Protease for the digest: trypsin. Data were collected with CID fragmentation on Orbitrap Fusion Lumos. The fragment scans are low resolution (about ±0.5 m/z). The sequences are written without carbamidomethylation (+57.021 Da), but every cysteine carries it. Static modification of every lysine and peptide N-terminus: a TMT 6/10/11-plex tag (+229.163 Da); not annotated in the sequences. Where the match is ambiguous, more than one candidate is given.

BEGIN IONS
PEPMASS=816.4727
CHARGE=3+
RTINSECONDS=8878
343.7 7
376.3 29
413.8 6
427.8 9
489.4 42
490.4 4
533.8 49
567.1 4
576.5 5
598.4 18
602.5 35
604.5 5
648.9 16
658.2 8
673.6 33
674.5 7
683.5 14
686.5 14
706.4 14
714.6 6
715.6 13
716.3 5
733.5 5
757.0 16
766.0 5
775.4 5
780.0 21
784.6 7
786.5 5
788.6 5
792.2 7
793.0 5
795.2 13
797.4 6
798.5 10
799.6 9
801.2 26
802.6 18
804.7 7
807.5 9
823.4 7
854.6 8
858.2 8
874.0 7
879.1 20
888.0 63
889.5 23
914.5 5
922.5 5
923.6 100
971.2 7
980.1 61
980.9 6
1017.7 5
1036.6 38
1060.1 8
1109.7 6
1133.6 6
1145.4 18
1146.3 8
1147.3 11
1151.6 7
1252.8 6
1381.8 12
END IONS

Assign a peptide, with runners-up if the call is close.
VKPAPDETS(+27.99)FSEALLK
Conf.: 0.90

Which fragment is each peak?
923.6 is b13^2+, 888.0 is b12^2+, 980.1 is b14^2+, 533.8 is b6^2+, 489.4 is y2, 1036.6 is y7 or b15^2+, 602.5 is y3, 673.6 is y4, 376.3 is y1, 889.5 is y6, 780.0 is b10^2+, 879.1 is b12-H2O^2+, 802.6 is y5, 598.4 is b7^2+, 648.9 is b8^2+, 686.5 is b2, 706.4 is b9^2+, 1381.8 is y10, 427.8 is b4^2+, 854.6 is b4, 1060.1 is y15^2+, 784.6 is y5-H2O, 823.4 is b11^2+, 971.2 is b14-H2O^2+, 674.5 is y4 isotope, 1151.6 is y8, 1252.8 is y9, 797.4 is y12^2+, 914.5 is b13-H2O^2+, 576.5 is y8^2+, 490.4 is y2 isotope

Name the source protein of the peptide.
Interleukin enhancer-binding factor 2 (ILF2, Q12905), residues 44 to 59.

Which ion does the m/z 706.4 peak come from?
m/z 706.4 is labelled b9^2+, which refers to the first 9 residues (VKPAPDETS), charge 2+.

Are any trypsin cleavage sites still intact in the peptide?
No missed cleavages.

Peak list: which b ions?
b2, b4, b6, b7, b8, b9, b10, b11, b12, b13 and b14.